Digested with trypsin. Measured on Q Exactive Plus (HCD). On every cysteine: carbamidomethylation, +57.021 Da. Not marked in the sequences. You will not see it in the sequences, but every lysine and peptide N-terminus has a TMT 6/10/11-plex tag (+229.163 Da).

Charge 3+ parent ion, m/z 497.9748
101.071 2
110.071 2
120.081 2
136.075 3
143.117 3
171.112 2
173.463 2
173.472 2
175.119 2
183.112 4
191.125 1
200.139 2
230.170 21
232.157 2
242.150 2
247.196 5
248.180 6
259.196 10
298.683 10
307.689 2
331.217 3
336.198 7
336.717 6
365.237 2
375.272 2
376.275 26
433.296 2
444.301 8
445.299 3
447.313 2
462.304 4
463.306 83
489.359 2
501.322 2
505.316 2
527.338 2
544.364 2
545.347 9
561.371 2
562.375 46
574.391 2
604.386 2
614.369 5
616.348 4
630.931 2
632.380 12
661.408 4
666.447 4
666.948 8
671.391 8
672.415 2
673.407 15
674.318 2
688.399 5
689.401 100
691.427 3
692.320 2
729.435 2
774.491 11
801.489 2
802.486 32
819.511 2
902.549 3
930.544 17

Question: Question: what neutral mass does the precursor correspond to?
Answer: That works out to 1490.903 Da: (m/z − 1.00728) × 3.

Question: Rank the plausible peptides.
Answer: TLTSGLQVSK (0.99)

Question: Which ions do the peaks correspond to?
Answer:
ion	m/z
b(5)	689.401
y(2)	463.306
y(3)	562.375
b(6)	802.486
y(1)	376.275
tag ion	230.170
b(7)	930.544
y(4)-NH3	673.407
b(4)	632.380
a(6)	774.491
b(3)	545.347
b(2)	444.301
b(5)-H2O	671.391
y(4)-H2O 2+	336.717
b(4)-H2O	614.369
a(5)	661.408
internal GL-CO	143.117
b(1)	331.217
a(7)	902.549
y(2)-H2O	445.299
y(2) 2+	232.157
internal LQ	242.150
imm. Q	101.071
b(3)-H2O	527.338
a(4)	604.386
internal GL	171.112
y(3)-H2O	544.364

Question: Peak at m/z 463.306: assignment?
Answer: The ion y(2) gives the peak at m/z 463.306; it corresponds to the last 2 residues (SK), charge 1+.

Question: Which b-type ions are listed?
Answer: b1, b2, b3, b4, b5, b6 and b7.